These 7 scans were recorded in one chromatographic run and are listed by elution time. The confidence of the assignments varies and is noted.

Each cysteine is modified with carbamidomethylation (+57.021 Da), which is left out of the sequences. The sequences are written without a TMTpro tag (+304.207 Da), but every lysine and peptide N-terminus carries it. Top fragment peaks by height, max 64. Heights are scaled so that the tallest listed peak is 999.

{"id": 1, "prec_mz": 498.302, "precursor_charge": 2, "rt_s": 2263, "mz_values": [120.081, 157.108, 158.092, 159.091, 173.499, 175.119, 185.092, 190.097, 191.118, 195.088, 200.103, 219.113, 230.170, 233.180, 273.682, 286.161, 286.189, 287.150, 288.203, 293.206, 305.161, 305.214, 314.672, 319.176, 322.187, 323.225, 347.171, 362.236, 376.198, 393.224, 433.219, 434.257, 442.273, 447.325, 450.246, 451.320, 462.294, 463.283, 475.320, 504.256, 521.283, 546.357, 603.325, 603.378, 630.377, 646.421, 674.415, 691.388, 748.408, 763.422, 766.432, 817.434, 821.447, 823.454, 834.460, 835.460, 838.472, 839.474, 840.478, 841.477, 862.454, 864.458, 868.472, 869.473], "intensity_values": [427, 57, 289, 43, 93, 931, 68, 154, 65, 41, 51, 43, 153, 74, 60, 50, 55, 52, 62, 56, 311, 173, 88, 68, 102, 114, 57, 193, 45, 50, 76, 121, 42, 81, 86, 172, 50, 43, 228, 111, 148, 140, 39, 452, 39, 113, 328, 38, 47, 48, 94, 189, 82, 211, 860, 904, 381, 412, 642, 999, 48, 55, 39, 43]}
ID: GLAGAFR, low, 40%; GLAGFAR, very low, 35%
The order of two neighbouring residues is in doubt.
Precursor neutral mass: 994.589 Da
Labelled peaks (best match):
175.119  y1
322.187  y2
393.224  y3
450.246  y4
521.283  y5
362.236  b1
475.320  b2
546.357  b3
603.378  b4
674.415  b5
157.108  y1-H2O
158.092  y1-NH3
305.161  y2-NH3
376.198  y3-NH3
433.219  y4-NH3
504.256  y5-NH3
447.325  a2
646.421  a5
200.103  internal AGA
347.171  internal AGAF
120.081  imm F
305.214  whole tag

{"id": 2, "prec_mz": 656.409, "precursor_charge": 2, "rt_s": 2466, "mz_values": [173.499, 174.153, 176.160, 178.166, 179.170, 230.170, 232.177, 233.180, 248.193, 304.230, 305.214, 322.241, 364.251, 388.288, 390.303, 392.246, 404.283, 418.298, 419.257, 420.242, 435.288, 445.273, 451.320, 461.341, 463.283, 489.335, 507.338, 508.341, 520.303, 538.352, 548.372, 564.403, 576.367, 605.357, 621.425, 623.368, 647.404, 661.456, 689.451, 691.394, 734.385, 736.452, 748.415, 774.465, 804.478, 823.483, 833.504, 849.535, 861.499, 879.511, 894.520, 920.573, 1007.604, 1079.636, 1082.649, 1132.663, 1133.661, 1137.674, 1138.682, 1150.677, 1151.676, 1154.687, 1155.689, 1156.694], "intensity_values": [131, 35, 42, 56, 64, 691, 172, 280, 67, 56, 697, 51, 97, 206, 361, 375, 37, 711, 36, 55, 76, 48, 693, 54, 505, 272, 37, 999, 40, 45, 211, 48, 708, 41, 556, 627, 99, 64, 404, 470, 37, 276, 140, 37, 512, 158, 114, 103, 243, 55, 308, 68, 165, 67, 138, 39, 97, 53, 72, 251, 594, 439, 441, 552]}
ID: IASDGLK, high, 90%
Calculated monoisotopic mass: 1310.8055 Da | Intensity explained: 40% | Precursor neutral mass: 1310.803 Da
Labelled peaks:
451.320  y1
564.403  y2
621.425  y3
736.452  y4
823.483  y5
894.520  y6
418.298  b1
489.335  b2
576.367  b3
691.394  b4
748.415  b5
861.499  b6
390.303  a1
461.341  a2
548.372  a3
833.504  a6
647.404  parent-H2O++
305.214  whole tag

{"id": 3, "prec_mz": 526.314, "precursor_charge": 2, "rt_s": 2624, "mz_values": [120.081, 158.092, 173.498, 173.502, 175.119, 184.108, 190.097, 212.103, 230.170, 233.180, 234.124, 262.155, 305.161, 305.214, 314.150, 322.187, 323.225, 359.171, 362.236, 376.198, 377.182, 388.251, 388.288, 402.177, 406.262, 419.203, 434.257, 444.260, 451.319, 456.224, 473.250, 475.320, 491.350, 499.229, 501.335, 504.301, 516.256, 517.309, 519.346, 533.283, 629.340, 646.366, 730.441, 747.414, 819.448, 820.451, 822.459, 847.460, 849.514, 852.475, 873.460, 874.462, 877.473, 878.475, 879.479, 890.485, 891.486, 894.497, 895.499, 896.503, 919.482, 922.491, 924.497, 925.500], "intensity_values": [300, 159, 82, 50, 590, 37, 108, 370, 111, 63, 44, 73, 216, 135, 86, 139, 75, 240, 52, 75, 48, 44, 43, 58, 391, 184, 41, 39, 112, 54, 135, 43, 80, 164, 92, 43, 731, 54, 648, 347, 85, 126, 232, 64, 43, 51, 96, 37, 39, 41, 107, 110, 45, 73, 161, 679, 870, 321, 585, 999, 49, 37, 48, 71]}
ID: TIPGGFR, very low, 30%
Precursor neutral mass: 1050.613 Da
Labelled peaks:
175.119  y1
322.187  y2
533.283  y5
646.366  y6
406.262  b1
519.346  b2
730.441  b5
158.092  y1-NH3
305.161  y2-NH3
419.203  y4-NH3
516.256  y5-NH3
629.340  y6-NH3
501.335  b2-H2O
491.350  a2
517.309  parent-H2O++
212.103  internal PGG
359.171  internal PGGF
120.081  imm F
305.214  whole tag

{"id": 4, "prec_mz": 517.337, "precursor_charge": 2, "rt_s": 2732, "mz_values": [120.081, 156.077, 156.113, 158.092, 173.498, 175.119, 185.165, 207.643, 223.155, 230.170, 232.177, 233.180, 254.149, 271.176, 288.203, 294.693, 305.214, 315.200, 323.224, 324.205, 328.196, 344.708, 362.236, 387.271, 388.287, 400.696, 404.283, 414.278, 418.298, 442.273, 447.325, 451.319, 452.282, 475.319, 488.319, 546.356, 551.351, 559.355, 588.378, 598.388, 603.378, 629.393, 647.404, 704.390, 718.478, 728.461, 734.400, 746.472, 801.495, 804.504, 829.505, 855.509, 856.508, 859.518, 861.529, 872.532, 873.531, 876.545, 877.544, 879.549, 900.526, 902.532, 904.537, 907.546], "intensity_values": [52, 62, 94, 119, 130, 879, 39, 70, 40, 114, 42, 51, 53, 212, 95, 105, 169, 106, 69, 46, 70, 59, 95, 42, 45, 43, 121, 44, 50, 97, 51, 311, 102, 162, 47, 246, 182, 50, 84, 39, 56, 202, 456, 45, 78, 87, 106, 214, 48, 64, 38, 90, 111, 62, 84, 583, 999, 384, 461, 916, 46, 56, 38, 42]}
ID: GLATVIR, high, 90%
Calculated monoisotopic mass: 1032.6616 Da | Intensity explained: 33% | Organism: Rattus norvegicus | Precursor neutral mass: 1032.659 Da
Labelled peaks:
175.119  y1
288.203  y2
387.271  y3
488.319  y4
559.355  y5
362.236  b1
475.319  b2
546.356  b3
647.404  b4
746.472  b5
158.092  y1-NH3
271.176  y2-NH3
629.393  b4-H2O
728.461  b5-H2O
447.325  a2
718.478  a5
305.214  whole tag

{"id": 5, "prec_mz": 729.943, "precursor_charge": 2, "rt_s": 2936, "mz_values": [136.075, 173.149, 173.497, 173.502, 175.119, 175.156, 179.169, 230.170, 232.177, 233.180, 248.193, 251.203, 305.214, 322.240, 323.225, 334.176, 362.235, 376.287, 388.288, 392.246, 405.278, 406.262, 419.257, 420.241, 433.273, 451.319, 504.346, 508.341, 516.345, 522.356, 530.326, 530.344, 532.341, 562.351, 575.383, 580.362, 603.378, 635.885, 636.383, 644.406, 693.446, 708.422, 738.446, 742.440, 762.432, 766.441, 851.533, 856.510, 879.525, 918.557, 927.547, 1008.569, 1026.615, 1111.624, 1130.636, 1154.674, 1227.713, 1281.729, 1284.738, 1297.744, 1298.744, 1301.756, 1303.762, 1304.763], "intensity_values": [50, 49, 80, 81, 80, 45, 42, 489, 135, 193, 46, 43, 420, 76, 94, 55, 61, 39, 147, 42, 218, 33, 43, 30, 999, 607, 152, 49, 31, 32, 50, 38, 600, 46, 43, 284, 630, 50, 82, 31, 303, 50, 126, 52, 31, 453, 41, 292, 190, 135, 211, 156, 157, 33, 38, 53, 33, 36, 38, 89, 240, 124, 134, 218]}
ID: LNAYIEK, very low, 35%; LNAYLEK, very low, 35%
The sequence fits with Ile and with Leu.
Precursor neutral mass: 1457.871 Da
Labelled peaks (best match):
451.319  y1
580.362  y2
693.446  y3
856.510  y4
927.547  y5
532.341  b2
603.378  b3
766.441  b4
879.525  b5
1008.569  b6
562.351  y2-H2O
420.241  y4-NH3++
504.346  a2
575.383  a3
738.446  a4
851.533  a5
136.075  imm Y
305.214  whole tag

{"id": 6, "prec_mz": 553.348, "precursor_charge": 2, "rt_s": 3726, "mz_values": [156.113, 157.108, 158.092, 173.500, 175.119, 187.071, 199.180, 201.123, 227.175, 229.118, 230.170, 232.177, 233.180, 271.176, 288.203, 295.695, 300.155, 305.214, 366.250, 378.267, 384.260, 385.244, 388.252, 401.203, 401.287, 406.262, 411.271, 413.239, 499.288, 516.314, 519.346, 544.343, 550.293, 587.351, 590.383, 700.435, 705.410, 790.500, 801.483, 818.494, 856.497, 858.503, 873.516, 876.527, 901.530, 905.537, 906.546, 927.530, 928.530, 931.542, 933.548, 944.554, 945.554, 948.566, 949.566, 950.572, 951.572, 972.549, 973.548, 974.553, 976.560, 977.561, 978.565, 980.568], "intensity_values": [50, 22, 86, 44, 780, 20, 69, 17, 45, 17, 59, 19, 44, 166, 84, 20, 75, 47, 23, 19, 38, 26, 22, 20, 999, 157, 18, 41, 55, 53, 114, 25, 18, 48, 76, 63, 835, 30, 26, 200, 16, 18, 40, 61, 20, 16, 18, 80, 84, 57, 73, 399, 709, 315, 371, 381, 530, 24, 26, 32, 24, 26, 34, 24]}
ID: TIADIIR, high, 85%; TLADLIR, very low, 5%
The sequence fits with Ile and with Leu.
Calculated monoisotopic mass: 1104.6827 Da | Intensity explained: 53% | Precursor neutral mass: 1104.681 Da
Labelled peaks (best match):
175.119  y1
288.203  y2
401.287  y3
516.314  y4
587.351  y5
700.435  y6
406.262  b1
519.346  b2
590.383  b3
705.410  b4
818.494  b5
157.108  y1-H2O
158.092  y1-NH3
271.176  y2-NH3
384.260  y3-NH3
499.288  y4-NH3
378.267  a1
790.500  a5
544.343  parent-H2O++
187.071  internal AD
199.180  internal II-CO
201.123  internal DI-CO
227.175  internal II
229.118  internal DI
300.155  internal IAD
413.239  internal IADI
305.214  whole tag

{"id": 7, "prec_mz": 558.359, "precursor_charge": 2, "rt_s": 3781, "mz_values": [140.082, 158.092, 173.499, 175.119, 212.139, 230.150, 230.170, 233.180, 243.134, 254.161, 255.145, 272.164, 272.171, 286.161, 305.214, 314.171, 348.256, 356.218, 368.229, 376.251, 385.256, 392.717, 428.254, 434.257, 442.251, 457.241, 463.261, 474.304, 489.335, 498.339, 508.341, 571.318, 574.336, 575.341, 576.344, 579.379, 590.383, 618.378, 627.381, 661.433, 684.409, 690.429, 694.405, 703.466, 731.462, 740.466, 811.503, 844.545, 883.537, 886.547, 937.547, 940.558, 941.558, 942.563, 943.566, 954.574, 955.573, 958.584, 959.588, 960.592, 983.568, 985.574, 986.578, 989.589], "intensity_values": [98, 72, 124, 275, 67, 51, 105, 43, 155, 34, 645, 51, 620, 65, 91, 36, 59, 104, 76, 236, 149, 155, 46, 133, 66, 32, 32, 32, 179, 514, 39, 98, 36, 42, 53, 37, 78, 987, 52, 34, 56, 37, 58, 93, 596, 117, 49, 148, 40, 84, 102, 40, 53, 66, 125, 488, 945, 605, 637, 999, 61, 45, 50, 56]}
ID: ALEIIPR, high, 90%
Calculated monoisotopic mass: 1114.7035 Da | Intensity explained: 47% | Organism: Rattus norvegicus | Precursor neutral mass: 1114.703 Da
Labelled peaks:
175.119  y1
272.171  y2
385.256  y3
498.339  y4
627.381  y5
740.466  y6
376.251  b1
489.335  b2
618.378  b3
731.462  b4
844.545  b5
158.092  y1-NH3
254.161  y2-H2O
255.145  y2-NH3
368.229  y3-NH3
348.256  a1
590.383  a3
703.466  a4
243.134  internal LE
356.218  internal LEI
305.214  whole tag

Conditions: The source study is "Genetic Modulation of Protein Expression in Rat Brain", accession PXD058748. Sampled organism(s): Rattus norvegicus. Conditions of this sample: material: whole brain. Cleaved with trypsin. Peptides were fragmented with HCD and the spectra were recorded on Orbitrap Fusion.